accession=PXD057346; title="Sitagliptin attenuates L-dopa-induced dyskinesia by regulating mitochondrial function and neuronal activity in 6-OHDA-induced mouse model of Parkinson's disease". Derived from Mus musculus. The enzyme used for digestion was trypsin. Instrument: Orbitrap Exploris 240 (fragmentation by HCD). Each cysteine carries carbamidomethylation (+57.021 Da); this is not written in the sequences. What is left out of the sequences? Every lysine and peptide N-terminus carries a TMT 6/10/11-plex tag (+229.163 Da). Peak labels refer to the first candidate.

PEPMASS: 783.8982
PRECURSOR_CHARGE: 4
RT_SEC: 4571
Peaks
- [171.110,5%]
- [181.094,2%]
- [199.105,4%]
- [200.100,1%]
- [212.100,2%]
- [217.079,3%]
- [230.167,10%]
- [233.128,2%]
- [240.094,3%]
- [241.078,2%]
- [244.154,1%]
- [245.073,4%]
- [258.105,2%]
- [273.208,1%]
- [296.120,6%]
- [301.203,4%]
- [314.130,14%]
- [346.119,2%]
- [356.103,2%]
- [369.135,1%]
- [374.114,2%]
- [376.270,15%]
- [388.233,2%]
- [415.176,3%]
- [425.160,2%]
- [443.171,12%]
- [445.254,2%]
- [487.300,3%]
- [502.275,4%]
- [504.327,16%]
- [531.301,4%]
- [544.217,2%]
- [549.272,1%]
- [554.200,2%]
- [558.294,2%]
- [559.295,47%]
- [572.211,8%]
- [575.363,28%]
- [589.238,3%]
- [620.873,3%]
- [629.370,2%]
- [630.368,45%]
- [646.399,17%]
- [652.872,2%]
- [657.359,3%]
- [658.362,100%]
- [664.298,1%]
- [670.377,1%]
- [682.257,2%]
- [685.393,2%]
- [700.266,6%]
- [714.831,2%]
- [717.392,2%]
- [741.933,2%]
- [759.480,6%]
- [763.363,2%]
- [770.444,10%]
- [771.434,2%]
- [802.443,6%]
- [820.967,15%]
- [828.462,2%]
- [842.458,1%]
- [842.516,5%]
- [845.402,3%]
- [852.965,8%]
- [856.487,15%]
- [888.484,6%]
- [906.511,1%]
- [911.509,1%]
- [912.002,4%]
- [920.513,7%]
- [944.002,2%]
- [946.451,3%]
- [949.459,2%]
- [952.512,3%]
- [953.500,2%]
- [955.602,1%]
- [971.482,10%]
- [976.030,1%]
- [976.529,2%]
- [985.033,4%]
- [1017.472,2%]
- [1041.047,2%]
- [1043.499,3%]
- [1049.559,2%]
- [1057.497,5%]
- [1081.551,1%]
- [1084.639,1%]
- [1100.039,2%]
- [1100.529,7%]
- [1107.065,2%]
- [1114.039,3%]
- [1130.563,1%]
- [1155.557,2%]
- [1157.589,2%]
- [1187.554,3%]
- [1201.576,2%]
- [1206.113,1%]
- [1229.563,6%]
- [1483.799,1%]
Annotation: 658.362: b6; 559.295: b5; 630.368: a6; 575.363: y3; 646.399: y4; 504.327: y2; 376.270: y1; 820.967: y13-CH4SO^2; 856.487: y14-CH4SO^2; 314.130: int. PTD; 443.171: int. PTDE; 971.482: b9; 770.444: y12-CH4SO^2; 230.167: intact tag; 572.211: int. PTDEE; 852.965: y13^2; 920.513: y15-CH4SO^2; 1100.529: b10; 296.120: int. PTD-H2O; 759.480: y5; 700.266: int. PTDEEQ; 1229.563: b11; 802.443: y12^2; 888.484: y14^2; 171.110: int. GL; 842.516: y6-CH4SO; 1057.497: b19^2; 502.275: b4; 531.301: a5; 199.105: int. PT; 301.203: b1; 245.073: int. DE; 487.300: y2-NH3; 1187.554: b21^2; 952.512: y15^2; 1114.039: b20^2; 240.094: int. EQ-H2O; 620.873: y9-CH4SO^2; 217.079: int. TD; 388.233: b2; 374.114: int. DEE; 652.872: y9^2; 1049.559: y17-CH4SO^2; 445.254: b3; 356.103: int. DEE-H2O; 181.094: int. PT-H2O; 258.105: int. EQ; 346.119: int. TDE; 685.393: y10-CH4SO^2; 629.370: y4-NH3; 1201.576: a11; 717.392: y10^2; 944.002: y15-NH3^2; 1081.551: y17^2; 1084.639: y8-CH4SO; 200.100: int. QA; 273.208: a1; 955.602: y7-CH4SO; 906.511: y6; 244.154: y2-NH3^2
Peptide: ASGGGVPTDEEQATGLEREIM(ox)IAAQK (prob. 99%)
Modified residues: oxidation on M21
Intensity explained: 86%
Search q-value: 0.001
Measured neutral mass: 3131.564 Da
Residues the ladder does not order: P7-D9, G15-L16, R18-E19